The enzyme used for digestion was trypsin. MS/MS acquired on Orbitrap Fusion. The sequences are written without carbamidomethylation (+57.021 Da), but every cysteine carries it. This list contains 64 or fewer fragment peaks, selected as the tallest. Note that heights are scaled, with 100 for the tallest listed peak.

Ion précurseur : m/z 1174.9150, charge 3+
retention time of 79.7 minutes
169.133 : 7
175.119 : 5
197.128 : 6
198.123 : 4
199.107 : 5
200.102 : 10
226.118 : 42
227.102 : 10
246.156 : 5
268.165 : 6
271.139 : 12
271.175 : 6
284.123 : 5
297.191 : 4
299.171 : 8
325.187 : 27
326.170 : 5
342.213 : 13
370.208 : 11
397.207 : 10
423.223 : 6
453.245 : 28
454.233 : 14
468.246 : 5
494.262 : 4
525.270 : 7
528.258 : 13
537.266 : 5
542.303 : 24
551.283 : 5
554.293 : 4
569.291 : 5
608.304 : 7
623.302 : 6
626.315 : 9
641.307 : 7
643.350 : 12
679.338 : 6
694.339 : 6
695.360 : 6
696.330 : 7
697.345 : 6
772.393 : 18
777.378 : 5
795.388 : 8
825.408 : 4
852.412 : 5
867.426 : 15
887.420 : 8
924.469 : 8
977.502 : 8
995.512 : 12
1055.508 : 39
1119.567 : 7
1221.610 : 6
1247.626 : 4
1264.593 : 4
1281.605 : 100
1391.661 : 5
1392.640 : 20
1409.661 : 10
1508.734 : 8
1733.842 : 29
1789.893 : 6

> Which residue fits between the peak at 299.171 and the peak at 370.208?
Difference 71.037, in line with alanine (A) (residue mass 71.037).

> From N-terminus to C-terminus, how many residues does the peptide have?
It contains 35 residues.

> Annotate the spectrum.
169.133 is internal-PV-CO, 175.119 is y(1)+, 197.128 is internal-PV, 198.123 is internal-PQ-CO, 199.107 is internal-TP, 200.102 is b(3)+, 226.118 is internal-PQ, 227.102 is internal-PE, 246.156 is y(2)+, 268.165 is internal-VAP, 271.139 is internal-AQA, 271.175 is a(4)+, 284.123 is internal-PAD, 299.171 is b(4)+, 325.187 is internal-PQV, 326.170 is internal-PVE, 342.213 is a(5)+, 370.208 is b(5)+, 397.207 is internal-APVE, 423.223 is internal-PEPV, 453.245 is internal-PQVQ, 468.246 is internal-PVAEA, 494.262 is internal-PEPVA, 528.258 is y(10)++, 542.303 is y(5)+, 569.291 is internal-PVAEAT, 623.302 is internal-PEPVAE, 626.315 is internal-PVEQTA, 641.307 is y(12)++, 643.350 is y(6)+, 679.338 is internal-PQVQPE, 696.330 is y(13)-H2O++, 772.393 is y(7)+, 867.426 is y(16)++, 887.420 is y(8)+, 924.469 is b(10)+, 977.502 is b(11)-H2O+, 995.512 is b(11)+, 1055.508 is y(10)+, 1221.610 is b(13)+, 1281.605 is y(12)+, 1391.661 is y(13)-H2O+, 1392.640 is y(13)-NH3+, 1409.661 is y(13)+, 1508.734 is y(14)+, 1733.842 is y(16)+, 1789.893 is b(19)+

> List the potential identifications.
GAAVAPVEQTAPEPVAEATPQVQPEPADETPAQAR
Conf.: very high, 99%